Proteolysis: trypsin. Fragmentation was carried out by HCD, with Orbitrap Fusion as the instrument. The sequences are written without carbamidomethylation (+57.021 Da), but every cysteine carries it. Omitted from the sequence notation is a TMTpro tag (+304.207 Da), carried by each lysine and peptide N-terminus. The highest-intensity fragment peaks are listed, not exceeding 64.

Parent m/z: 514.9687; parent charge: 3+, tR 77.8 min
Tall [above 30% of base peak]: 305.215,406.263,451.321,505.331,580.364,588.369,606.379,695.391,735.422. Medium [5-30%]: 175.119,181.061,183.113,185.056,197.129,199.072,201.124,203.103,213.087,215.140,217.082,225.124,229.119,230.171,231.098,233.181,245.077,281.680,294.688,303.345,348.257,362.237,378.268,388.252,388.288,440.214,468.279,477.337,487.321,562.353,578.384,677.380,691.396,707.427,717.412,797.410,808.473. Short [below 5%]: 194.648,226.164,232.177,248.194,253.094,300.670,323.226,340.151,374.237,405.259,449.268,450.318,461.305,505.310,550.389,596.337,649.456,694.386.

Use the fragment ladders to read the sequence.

From precursor m/z 514.9687 and charge 3+, the neutral mass comes to 1541.884 Da.

y series (read from the C-terminus; start 19.018, water plus a proton):
y1 451.321: +432.303 = K(+304.21)
y2 580.364: +129.043 = E
y3 695.391: +115.027 = D
y4 808.473: +113.082 = L/I
MH+ - last y ion: 734.42 = a gap of unknown composition

Reading the b ions from the N-terminus, with a proton (1.007) as the start:
b1 406.263: +405.256 = T with the terminal +304.21
b2 505.331: +99.068 = V
b3 606.379: +101.048 = T
b4 735.422: +129.043 = E

The matched peptide reads TVTEIDEK and has a calculated mass of 1541.880 Da. The steps do not tell L from I, so the letters chosen there are not shown by the ladders.

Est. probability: 0.99
Explained peaks: {"int VT-H2O": 183.113, "int VT": 201.124, "int TE-CO": 203.103, "int TE-H2O": 213.087, "int DE-CO": 217.082, "y(1)^2": 226.164, "int ID": 229.119, "int TE": 231.098, "int DE": 245.077, "y(2)-H2O^2": 281.680, "intact tag": 305.215, "a(1)": 378.268, "b(1)": 406.263, "y(1)": 451.321, "a(2)": 477.337, "b(2)-H2O": 487.321, "b(2)": 505.331, "y(2)-H2O": 562.353, "a(3)": 578.384, "y(2)": 580.364, "b(3)-H2O": 588.369, "b(3)": 606.379, "y(3)-H2O": 677.380, "y(3)": 695.391, "a(4)": 707.427, "b(4)-H2O": 717.412, "b(4)": 735.422, "y(4)": 808.473}